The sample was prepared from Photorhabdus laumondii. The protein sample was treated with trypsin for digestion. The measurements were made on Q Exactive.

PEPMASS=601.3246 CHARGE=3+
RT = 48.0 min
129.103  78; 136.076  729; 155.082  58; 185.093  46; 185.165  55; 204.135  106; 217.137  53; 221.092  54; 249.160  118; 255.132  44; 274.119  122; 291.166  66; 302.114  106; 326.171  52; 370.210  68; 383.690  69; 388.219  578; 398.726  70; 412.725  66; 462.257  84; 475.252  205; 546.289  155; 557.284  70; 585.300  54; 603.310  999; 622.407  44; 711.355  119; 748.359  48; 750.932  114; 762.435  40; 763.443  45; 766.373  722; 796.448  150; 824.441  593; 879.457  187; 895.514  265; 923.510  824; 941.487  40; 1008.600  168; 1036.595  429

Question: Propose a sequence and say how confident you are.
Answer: DWVRPGIVLYGASPSGK (near certain, 99%)

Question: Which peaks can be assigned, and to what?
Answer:
* 204.135 = y2
* 291.166 = y3
* 388.219 = y4
* 475.252 = y5
* 546.289 = y6
* 603.310 = y7
* 766.373 = y8
* 383.690 = y8 2+
* 879.457 = y9
* 750.932 = y15 2+
* 302.114 = b2
* 557.284 = b4
* 711.355 = b6
* 824.441 = b7
* 412.725 = b7 2+
* 923.510 = b8
* 462.257 = b8 2+
* 1036.595 = b9
* 129.103 = y1-H2O
* 370.210 = y4-H2O
* 585.300 = y7-H2O
* 748.359 = y8-H2O
* 274.119 = a2
* 796.448 = a7
* 895.514 = a8
* 1008.600 = a9
* 155.082 = internal-PG
* 185.093 = internal-SP
* 221.092 = internal-YG
* 136.076 = imm. Y

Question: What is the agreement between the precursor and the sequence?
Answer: Referenced to the computed m/z of 601.3247, the error is -0.2 ppm.

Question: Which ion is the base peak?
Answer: The m/z 603.310 peak is y7, meaning the last 7 residues (GASPSGK), charge 1+.